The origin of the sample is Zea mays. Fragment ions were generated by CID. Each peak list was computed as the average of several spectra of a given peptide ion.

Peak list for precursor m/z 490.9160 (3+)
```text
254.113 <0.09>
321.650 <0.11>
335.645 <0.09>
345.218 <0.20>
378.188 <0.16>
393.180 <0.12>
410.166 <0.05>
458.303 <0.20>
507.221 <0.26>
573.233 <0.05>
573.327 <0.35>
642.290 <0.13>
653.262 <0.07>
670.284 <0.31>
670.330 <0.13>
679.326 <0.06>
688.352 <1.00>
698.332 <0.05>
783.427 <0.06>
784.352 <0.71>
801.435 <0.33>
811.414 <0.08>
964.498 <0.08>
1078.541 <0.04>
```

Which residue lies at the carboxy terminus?
Arginine, symbol R.

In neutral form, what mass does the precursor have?
First m/z − 1.00728, then × 3: 1469.726 Da.

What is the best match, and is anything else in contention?
PGTHNYLN[Deamidated]DLVAR (near certain, 99%)

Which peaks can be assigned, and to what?
y(3) = 345.22, y(4) = 458.30, y(5) = 573.33, y(6) = 688.35, y(7) = 801.44, y(8) = 964.50, y(9) = 1078.54, b(4) = 393.18, b(5) = 507.22, b(5)^2+ = 254.11, b(6) = 670.28, b(6)^2+ = 335.65, y(6)-H2O = 670.33, y(7)-H2O = 783.43, b(6)-NH3 = 653.26, a(6) = 642.29, internal GTHN = 410.17

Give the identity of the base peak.
m/z 688.352, ion y(6), the last 6 residues (NDLVAR), charge 1+.

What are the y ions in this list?
y3, y4, y5, y6, y7, y8 and y9.

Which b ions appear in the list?
b4, b5 and b6.

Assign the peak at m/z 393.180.
m/z 393.180 = b(4); the first 4 residues (PGTH), charge 1+.